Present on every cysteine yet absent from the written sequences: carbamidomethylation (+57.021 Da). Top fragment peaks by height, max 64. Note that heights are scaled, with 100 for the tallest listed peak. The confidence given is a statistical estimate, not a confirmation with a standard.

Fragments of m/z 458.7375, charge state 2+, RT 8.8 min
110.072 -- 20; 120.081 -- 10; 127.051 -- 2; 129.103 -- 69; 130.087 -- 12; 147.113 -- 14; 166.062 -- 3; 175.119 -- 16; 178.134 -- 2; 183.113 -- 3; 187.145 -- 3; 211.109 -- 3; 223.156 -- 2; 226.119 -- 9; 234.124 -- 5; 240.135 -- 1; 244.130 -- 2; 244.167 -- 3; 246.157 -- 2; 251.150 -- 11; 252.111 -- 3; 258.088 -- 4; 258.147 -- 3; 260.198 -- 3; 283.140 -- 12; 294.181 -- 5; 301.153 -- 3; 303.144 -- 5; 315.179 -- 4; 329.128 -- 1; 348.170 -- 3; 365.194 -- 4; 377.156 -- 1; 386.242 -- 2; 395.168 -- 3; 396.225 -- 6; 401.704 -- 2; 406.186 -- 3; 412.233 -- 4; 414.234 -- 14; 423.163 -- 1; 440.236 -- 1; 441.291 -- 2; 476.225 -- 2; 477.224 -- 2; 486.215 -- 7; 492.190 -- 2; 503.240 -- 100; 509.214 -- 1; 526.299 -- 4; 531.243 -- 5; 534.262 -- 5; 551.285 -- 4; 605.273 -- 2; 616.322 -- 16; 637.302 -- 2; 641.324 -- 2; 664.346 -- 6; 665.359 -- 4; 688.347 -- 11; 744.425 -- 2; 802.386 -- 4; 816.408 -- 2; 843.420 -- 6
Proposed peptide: GDKIPCAR
P(correct): 99%
Mods: only the fixed ones | Mass error: +0.9 ppm | Explained intensity: 39% | Cleavages seen: 6 of 7 | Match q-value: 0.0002 | Taxon: Apis mellifera
Interpreted peaks:
175.119 y1
246.157 y2
283.140 b3-H2O
301.153 b3
329.128 int PCA
386.242 a4
396.225 b4-H2O
406.186 y3
414.234 b4
486.215 y4-NH3
503.240 y4
616.322 y5
744.425 y6

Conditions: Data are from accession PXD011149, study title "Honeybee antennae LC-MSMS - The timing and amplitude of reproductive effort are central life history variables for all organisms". The origin of the sample is Apis mellifera. Protein cleavage by trypsin. The measurements were made on Q Exactive.